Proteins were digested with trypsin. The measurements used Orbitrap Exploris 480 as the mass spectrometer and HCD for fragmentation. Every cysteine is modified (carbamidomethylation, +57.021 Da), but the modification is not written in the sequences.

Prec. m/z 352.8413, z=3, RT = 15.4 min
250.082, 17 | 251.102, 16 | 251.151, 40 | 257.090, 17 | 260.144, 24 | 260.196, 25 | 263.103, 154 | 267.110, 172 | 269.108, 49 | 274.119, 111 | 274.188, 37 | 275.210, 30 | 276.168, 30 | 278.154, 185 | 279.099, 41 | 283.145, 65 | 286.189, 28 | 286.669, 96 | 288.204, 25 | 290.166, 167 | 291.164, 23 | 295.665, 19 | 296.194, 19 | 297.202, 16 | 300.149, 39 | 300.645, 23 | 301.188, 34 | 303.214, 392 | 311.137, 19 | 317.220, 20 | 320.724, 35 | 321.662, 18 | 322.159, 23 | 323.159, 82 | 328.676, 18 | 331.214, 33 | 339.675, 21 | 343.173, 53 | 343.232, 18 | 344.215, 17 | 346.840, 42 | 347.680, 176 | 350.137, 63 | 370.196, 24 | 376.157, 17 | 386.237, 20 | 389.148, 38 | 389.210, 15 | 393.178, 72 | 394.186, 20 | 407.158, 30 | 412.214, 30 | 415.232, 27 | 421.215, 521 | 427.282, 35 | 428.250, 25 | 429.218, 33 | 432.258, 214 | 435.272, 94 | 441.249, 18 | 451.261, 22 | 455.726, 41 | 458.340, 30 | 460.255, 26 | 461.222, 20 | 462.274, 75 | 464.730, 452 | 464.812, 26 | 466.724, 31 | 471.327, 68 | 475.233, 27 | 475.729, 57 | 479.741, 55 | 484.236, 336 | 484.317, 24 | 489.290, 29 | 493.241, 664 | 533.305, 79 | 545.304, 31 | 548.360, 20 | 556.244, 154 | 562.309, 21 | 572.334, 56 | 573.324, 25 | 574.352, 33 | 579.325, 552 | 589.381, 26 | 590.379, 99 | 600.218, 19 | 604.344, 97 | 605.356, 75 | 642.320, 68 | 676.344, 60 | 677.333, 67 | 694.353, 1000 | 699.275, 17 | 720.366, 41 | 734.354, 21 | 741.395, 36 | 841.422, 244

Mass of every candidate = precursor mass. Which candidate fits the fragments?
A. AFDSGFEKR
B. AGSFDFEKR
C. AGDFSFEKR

Choice B (AGSFDFEKR). Series b and y, matched ions: 5 for A, 10 for B and 6 for C.

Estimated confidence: almost certain, 99%
Annotated peaks:
  303.21 y2
  432.26 y3
  579.33 y4
  290.17 y4(2+)
  694.35 y5
  347.68 y5(2+)
  841.42 y6
  421.22 y6(2+)
  464.73 y7(2+)
  493.24 y8(2+)
  286.19 y2-NH3
  415.23 y3-NH3
  676.34 y5-H2O
  455.73 y7-H2O(2+)
  484.24 y8-H2O(2+)
  346.84 precursor-H2O(3+)
  263.10 internal-FD
  350.14 internal-SFD
  407.16 internal-GSFD